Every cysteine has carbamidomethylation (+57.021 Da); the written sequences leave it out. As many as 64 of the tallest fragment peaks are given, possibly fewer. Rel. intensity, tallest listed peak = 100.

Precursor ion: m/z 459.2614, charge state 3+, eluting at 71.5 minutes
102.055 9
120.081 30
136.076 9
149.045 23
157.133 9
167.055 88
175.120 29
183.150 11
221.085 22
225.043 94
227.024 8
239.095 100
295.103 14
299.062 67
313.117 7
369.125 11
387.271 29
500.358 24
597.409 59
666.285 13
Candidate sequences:
- EDHGLNLPLLVR (probable)
PTMs: none; Chemical formula: C61H102N18O18; Calculated mass: 1374.7619 Da; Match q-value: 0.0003; Measured neutral mass: 1374.762 Da; Order not shown by the fragments: E1-N6, L10-V11
Interpreted peaks: 102.06 [a1+], 175.12 [y1+], 387.27 [y3+], 500.36 [y4+], 597.41 [y5+], 666.29 [b6+]

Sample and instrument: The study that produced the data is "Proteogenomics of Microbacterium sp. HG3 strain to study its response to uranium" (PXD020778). Sample organism: Microbacterium sp. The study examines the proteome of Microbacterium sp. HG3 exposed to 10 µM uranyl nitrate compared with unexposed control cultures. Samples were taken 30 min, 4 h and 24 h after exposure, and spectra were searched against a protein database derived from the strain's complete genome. Sample details: strain: HG3. The digesting enzyme was trypsin. Spectra from Q Exactive HF.